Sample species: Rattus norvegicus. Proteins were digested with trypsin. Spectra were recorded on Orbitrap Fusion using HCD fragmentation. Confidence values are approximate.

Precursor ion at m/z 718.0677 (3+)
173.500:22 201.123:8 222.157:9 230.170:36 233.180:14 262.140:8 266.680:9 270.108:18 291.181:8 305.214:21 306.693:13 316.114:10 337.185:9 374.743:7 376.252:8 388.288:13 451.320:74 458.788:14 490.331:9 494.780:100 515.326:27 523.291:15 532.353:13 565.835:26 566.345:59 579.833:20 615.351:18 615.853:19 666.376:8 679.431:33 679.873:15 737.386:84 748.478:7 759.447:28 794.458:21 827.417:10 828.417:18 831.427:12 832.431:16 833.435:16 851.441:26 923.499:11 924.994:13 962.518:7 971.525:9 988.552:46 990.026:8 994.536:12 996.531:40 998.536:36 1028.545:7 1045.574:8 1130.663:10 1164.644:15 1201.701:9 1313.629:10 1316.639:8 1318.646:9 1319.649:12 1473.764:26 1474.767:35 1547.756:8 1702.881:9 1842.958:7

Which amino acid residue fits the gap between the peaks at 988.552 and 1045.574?
Delta = 57.022; match: glycine (G) (residue mass 57.021).

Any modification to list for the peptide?
Yes, the peptide bears a TMTpro tag on the N-terminus and a TMTpro tag on K14.

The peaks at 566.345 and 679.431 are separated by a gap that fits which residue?
The match is leucine or isoleucine (L/I): gap 113.086, residue mass 113.084.

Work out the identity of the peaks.
451.320: y1+ +K(tmtpro), 566.345: y2+ +D, 679.431: y3+ +I, 794.458: y4+ +D, 923.499: y5+ +E, 994.536: y6+ +A, 1164.644: y8+ +GL, 376.252: b1+ +(tmtpro)-A, 532.353: b2+ +R, 266.680: b2++, 988.552: b6+, 494.780: b6++, 1045.574: b7+ +G, 523.291: b7++, 579.833: b8++ +L, 615.351: b9++ +A, 679.873: b10++ +E, 1473.764: b11+ +D, 737.386: b11++, 851.441: b13++ +ID, 515.326: b2-NH3+, 306.693: b3-NH3++, 759.447: b4-NH3+, 971.525: b6-NH3+, 1028.545: b7-NH3+, 270.108: internal PDG, 316.114: internal AED, 305.214: whole tag, 615.853: b9++ isotope, 1474.767: b11+ isotope

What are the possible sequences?
1) (tmtpro)-ARPFPDGLAEDIDK(tmtpro) [very strong]

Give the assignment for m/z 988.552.
The ion at m/z 988.552 is b6+, corresponding to the first 6 residues (ARPFPD), charge 1+.